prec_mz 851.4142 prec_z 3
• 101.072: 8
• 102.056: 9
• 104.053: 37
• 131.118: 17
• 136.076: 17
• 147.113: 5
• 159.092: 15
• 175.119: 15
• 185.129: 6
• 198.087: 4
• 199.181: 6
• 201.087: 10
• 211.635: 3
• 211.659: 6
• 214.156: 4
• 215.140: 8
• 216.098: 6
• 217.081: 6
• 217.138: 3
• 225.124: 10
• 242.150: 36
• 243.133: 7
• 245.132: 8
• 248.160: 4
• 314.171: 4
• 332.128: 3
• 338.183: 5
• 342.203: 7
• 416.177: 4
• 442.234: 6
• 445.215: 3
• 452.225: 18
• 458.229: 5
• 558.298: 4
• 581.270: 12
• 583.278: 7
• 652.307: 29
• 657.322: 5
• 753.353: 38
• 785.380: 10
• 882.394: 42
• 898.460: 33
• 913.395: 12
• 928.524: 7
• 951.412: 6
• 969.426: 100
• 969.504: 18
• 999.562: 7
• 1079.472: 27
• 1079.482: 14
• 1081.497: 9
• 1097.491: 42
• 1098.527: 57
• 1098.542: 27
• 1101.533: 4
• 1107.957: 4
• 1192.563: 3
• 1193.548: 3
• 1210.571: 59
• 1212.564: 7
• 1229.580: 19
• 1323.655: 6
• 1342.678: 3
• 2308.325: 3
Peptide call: LQSEAQQLAEMILQSETAENYR (confidence 99%)
PTMs: none; Theoretical neutral mass: 2551.2224 Da; Explained intensity: 77%; Bonds covered: 18 of 21; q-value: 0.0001; Protein match: Regulatory protein YlbF (ylbF, O34412); Protein positions: 10-31; Organism: Bacillus subtilis; Observed mass: 2551.221 Da
Peak identities: 175.119 y_1; 338.183 y_2; 452.225 y_3; 581.270 y_4; 652.307 y_5; 753.353 y_6; 882.394 y_7; 969.426 y_8; 1097.491 y_9; 1210.571 y_10; 1323.655 y_11; 242.150 b_2; 458.229 b_4; 657.322 b_6; 785.380 b_7; 898.460 b_8; 969.504 b_9; 1098.542 b_10; 1229.580 b_11; 1342.678 b_12; 951.412 y_8-H2O; 1079.472 y_9-H2O; 1192.563 y_10-H2O; 1193.548 y_10-NH3; 225.124 b_2-NH3; 1212.564 b_11-NH3; 214.156 a_2; 185.129 int. LA; 198.087 int. QS-H2O; 201.087 int. EA; 216.098 int. QS; 217.081 int. SE; 217.138 int. MI-CO; 245.132 int. MI; 314.171 int. LAE; 332.128 int. AEM; 416.177 int. QSEA; 445.215 int. LAEM; 101.072 Q immonium; 102.056 E immonium; 104.053 M immonium; 136.076 Y immonium

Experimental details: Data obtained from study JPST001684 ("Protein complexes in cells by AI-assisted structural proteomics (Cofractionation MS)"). The sample was obtained from Bacillus subtilis subsp. subtilis str. 168. The digest was prepared with trypsin. The experiment used Q Exactive as its mass spectrometer.